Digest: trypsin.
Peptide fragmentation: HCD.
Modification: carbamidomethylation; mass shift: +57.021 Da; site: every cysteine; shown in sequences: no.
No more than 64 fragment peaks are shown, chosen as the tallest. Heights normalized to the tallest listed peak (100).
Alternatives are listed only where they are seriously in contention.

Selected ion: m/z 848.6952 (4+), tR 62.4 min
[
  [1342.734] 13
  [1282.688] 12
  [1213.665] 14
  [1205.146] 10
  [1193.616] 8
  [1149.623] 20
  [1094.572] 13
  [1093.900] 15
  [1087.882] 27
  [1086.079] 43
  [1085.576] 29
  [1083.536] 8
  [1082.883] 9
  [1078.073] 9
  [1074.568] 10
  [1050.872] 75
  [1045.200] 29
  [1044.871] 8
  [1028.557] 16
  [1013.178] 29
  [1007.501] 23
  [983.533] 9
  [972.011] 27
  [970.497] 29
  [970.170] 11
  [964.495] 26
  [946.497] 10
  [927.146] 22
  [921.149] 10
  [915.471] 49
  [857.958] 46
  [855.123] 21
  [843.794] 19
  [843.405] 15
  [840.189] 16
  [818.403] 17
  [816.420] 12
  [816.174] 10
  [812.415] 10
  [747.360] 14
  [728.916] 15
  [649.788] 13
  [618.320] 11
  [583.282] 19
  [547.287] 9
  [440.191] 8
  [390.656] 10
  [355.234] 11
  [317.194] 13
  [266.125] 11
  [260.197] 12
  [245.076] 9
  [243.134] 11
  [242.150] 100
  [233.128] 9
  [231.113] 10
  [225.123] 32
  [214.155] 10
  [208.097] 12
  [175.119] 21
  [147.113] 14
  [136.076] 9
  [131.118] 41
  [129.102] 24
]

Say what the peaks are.
242.150 = b2 | 1050.872 = y27 3+ | 915.471 = y16 2+ | 857.958 = y15 2+ | 1086.079 = y19 2+ isotope | 225.123 = b2-NH3 | 1085.576 = y19 2+ | 970.497 = y25 3+ isotope | 1013.178 = y26 3+ | 972.011 = y17 2+ | 927.146 = y24 3+ | 175.119 = y1 | 855.123 = y22 3+ | 1149.623 = y20 2+ | 818.403 = y8 | 1028.557 = y18 2+ | 728.916 = y13 2+ | 747.360 = y7 | 317.194 = y3 | 355.234 = b3 | 618.320 = y6 | 243.134 = internal LE | 970.170 = y25 3+ | 266.125 = internal HQ | 214.155 = a2 | 1205.146 = y21-NH3 2+ | 946.497 = y9 | 245.076 = internal DE | 547.287 = y5

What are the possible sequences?
LQLEETDHQKNLLDEELQRLKAEATEAAR, 0.99

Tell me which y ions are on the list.
y1, y3, y5, y6, y7, y8, y9, y13, y15, y16, y17, y18, y19, y20, y22, y24, y25, y26 and y27.

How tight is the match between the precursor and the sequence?
Calculated m/z: 848.6918; error: +4.1 ppm.